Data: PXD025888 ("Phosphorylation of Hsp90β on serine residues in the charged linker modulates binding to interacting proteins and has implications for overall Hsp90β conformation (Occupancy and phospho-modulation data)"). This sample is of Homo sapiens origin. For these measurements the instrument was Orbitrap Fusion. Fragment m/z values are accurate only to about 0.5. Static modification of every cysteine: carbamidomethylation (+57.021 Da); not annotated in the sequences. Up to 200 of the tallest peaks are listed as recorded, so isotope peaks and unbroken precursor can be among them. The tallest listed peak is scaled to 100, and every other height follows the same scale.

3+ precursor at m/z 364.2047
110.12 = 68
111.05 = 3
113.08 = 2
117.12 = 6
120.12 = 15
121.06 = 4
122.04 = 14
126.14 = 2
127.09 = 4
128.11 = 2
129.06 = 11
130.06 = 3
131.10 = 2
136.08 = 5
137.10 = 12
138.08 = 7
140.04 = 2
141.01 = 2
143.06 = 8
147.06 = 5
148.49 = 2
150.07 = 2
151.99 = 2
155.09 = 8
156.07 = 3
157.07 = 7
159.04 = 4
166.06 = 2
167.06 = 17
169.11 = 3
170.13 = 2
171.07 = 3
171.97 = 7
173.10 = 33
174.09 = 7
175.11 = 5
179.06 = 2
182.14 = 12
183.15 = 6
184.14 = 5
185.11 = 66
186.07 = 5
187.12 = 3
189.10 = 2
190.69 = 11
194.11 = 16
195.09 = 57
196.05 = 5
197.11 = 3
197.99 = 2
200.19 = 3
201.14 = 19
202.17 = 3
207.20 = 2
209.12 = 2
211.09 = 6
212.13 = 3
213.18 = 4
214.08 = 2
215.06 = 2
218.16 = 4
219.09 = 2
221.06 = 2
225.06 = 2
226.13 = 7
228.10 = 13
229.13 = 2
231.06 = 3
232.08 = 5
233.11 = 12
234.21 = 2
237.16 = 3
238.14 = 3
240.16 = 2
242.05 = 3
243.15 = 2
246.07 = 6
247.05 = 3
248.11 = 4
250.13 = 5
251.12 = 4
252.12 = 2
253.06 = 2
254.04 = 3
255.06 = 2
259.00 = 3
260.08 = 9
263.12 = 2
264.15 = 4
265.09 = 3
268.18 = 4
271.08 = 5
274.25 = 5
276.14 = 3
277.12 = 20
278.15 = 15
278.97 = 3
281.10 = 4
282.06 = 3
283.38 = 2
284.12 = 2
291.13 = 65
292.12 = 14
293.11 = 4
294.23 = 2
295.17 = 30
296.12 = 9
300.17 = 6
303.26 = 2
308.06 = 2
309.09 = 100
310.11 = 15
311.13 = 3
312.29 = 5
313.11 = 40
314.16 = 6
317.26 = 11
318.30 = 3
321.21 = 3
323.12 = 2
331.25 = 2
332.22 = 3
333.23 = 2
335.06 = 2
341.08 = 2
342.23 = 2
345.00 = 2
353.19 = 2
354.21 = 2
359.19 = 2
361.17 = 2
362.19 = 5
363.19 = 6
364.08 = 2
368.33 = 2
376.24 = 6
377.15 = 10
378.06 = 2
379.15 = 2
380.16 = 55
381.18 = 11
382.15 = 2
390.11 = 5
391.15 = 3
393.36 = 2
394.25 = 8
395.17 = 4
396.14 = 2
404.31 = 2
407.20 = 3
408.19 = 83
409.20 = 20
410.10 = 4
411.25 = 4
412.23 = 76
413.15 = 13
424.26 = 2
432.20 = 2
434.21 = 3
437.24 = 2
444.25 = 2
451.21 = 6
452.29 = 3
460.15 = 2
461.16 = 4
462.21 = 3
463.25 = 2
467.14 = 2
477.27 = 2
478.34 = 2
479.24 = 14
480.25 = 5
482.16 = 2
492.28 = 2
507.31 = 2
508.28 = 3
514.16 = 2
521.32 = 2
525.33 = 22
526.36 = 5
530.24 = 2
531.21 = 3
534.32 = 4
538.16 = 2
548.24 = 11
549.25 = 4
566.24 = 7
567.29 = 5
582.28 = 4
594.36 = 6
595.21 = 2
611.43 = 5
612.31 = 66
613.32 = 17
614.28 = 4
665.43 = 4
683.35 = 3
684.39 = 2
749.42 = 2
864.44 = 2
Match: HGNVASLVQR(+10.01)
Certainty: 0.99
Theoretical neutral mass: 1089.5919 Da
Matched intensity: 49%
Organism: Homo sapiens
Order taken from the database: H1-G2
Peak labels:
immonium H: 110.12
b3++: 155.09
a2 or y1-H2O: 167.06
y1: 185.11
b2: 195.09
b3-H2O: 291.13
y2-H2O: 295.17
b3: 309.09
y2: 313.11
b4: 408.19
b4 iso1: 409.20
y3: 412.23
y3 iso1: 413.15
b5: 479.24
b5 iso1: 480.25
y4: 525.33
y4 iso1: 526.36
b6-H2O: 548.24
b6: 566.24
y5: 612.31
y5 iso1: 613.32
y6: 683.35
y6 iso1: 684.39